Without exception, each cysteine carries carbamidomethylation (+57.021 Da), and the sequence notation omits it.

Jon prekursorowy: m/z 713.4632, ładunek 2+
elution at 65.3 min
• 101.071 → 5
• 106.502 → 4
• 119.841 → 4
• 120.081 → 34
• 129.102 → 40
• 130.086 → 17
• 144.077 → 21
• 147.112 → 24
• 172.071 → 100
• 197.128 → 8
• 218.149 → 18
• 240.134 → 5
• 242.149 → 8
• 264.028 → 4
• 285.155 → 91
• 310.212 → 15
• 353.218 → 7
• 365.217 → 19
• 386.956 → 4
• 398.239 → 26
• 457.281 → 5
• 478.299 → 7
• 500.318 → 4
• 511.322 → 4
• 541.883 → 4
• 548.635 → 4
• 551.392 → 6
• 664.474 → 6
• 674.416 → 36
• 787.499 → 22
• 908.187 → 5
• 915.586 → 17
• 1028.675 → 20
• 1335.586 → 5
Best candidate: [+43.0058]-QLILKLPVIFAK
Confidence: almost certain, 99%
Alternative assignments: -
Mods: carbamylation on the N-terminus
Chemical formula: C70H120N16O15
Intensity explained: 85%
Bonds covered: 10 of 11
Measured neutral mass: 1424.912 Da
Peak identities: immonium Q 101.071, immonium F 120.081, y1-H2O 129.102, y1-NH3 130.086, a1 144.077, y1 147.112, b1 172.071, internal PV 197.128, y2 218.149, b2 285.155, internal LPV 310.212, y3 365.217, b3 398.239, internal PVIF 457.281, y4 478.299, b4 511.322, y6 674.416, y7 787.499, y9 1028.675

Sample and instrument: The biological source of the sample is Homo sapiens. Sample details: material: lung tissue; clinical group: adjacent non-tumor lung; method: label-free LC-MS/MS, Q Exactive, basic reversed-phase fractionation; fraction: bRPLC fraction 06. Proteins were proteolysed with trypsin. Tandem mass spectra were obtained by HCD.